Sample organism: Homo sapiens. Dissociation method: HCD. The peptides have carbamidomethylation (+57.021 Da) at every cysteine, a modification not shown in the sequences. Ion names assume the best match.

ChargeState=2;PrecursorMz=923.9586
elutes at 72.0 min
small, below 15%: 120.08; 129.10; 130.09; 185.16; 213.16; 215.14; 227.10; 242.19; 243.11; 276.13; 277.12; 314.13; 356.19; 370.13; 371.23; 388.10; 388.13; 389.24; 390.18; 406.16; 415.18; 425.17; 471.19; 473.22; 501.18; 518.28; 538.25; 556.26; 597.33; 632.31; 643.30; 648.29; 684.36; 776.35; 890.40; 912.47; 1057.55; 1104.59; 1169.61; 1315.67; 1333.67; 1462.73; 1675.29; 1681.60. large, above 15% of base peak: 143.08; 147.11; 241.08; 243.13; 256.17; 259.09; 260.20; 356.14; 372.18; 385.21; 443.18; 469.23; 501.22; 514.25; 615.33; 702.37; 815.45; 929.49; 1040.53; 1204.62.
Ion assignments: 147.11: y1 +K, 260.20: y2 +L, 389.24: y3 +E, 518.28: y4 +E, 615.33: y5 +P, 702.37: y6 +S, 815.45: y7 +I, 929.49: y8 +N, 1057.55: y9 +Q, 1204.62: y10 +F, 1333.67: y11 +E, 143.08: b1 +(+43.01)-V, 256.17: b2 +L, 385.21: b3 +E, 514.25: b4 +E, 643.30: b5 +E, 129.10: y1-18, 130.09: y1-17, 242.19: y2-18, 371.23: y3-18, 597.33: y5-18, 684.36: y6-18, 912.47: y8-17, 1040.53: y9-17, 215.14: internal-LE-28, 227.10: internal-PE, 241.08: internal-EE-18, 243.11: internal-QN, 243.13: internal-LE, 259.09: internal-EE, 276.13: internal-FQ, 277.12: internal-EF, 314.13: internal-SPE, 356.14: internal-PEE, 356.19: internal-QNI, 370.13: internal-EEE-18, 372.18: internal-LEE, 388.13: internal-EEE, 390.18: internal-FQN, 406.16: internal-EEF, 443.18: internal-SPEE, 469.23: internal-PEEL, 501.22: internal-LEEE, 120.08: imm F
Match: (+43.01)-VLEEEFQNISPEELK, 99%
Molecular formula: C81H127N19O30; Error: +1.6 ppm; Matched intensity: 89%; Protein match: Glia maturation factor gamma (GMFG, O60234); Residues: 44-58; Protein's organism: Homo sapiens; Observed mass: 1845.903 Da